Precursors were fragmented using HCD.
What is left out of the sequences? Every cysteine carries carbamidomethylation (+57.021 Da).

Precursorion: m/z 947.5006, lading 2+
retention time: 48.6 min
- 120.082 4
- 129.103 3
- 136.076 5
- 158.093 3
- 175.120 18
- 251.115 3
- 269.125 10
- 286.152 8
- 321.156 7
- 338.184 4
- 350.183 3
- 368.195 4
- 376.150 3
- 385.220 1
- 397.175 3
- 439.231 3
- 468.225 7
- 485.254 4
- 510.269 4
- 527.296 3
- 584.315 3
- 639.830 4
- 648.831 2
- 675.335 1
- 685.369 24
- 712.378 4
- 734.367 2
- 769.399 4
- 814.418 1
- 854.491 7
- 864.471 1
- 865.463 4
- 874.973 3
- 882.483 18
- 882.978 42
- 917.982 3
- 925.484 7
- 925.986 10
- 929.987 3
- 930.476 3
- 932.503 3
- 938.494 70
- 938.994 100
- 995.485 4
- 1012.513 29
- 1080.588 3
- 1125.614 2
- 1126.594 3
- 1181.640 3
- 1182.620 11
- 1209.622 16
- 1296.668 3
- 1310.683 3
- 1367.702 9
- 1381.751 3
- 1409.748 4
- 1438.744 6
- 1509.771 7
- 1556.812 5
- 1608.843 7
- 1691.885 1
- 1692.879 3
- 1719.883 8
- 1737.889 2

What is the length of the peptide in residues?
17 amino acid residues.

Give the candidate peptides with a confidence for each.
ERVAAGQGLPTESLFYR
Conf.: 0.99

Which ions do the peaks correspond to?
938.994 -> prec-NH3 2+, 938.494 -> prec-H2O 2+, 882.978 -> y16 2+, 1012.513 -> y8, 685.369 -> y5, 882.483 -> b9, 175.120 -> y1, 1209.622 -> b12, 1182.620 -> y10, 269.125 -> b2-NH3, 1367.702 -> y12, 1719.883 -> b16, 286.152 -> b2, 321.156 -> y2-NH3, 1509.771 -> y14, 468.225 -> y3-NH3, 854.491 -> a9, 1608.843 -> y15, 1438.744 -> y13, 136.076 -> immonium Y, 1556.812 -> b15, 712.378 -> b7, 995.485 -> y8-NH3, 510.269 -> b5-NH3, 1409.748 -> b14, 368.195 -> b3-NH3, 485.254 -> y3, 639.830 -> b13-H2O 2+, 769.399 -> b8, 865.463 -> b9-NH3, 338.184 -> y2, 120.082 -> immonium F, 439.231 -> b4-NH3, 158.093 -> y1-NH3, 1381.751 -> a14, 584.315 -> b6, 1296.668 -> b13, 527.296 -> b5, 1310.683 -> y11, 1080.588 -> b11, 1181.640 -> a12, 648.831 -> b13 2+, 814.418 -> y6, 675.335 -> PTESLF internal, 385.220 -> b3, 1691.885 -> a16, 864.471 -> b9-H2O